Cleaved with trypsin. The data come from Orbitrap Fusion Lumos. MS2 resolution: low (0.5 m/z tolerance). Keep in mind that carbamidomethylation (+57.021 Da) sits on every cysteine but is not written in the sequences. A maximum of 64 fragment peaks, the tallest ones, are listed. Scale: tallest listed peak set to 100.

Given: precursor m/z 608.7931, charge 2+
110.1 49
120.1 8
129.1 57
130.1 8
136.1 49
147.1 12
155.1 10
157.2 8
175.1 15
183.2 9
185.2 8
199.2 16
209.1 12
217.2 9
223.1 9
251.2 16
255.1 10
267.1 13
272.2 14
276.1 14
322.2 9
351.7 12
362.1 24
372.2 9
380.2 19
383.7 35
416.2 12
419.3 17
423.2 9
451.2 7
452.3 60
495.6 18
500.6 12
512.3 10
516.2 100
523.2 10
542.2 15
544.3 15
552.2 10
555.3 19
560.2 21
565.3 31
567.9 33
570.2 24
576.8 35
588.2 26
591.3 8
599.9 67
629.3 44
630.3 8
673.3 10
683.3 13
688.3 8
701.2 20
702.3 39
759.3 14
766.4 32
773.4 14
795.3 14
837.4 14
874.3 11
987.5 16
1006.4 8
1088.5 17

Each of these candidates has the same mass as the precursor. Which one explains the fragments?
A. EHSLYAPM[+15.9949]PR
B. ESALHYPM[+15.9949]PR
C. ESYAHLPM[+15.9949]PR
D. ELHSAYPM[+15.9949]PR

C
Matched b and y ions by option: 8 for A, 8 for B, 15 for C and 8 for D.

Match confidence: 99%
Peak annotations:
y1 175.1
y2 272.2
y3 419.3
y4 516.2
y5 629.3
y6 766.4
y6++ 383.7
y7 837.4
y9++ 544.3
b2 217.2
b3 380.2
b4 451.2
b5 588.2
b6 701.2
y1-H2O 157.2
y2-NH3 255.1
b3-H2O 362.1
b5-H2O 570.2
b6-H2O 683.3
a4 423.2
a5 560.2
prec-H2O++ 599.9
H immonium 110.1
Y immonium 136.1
y5 isotope 630.3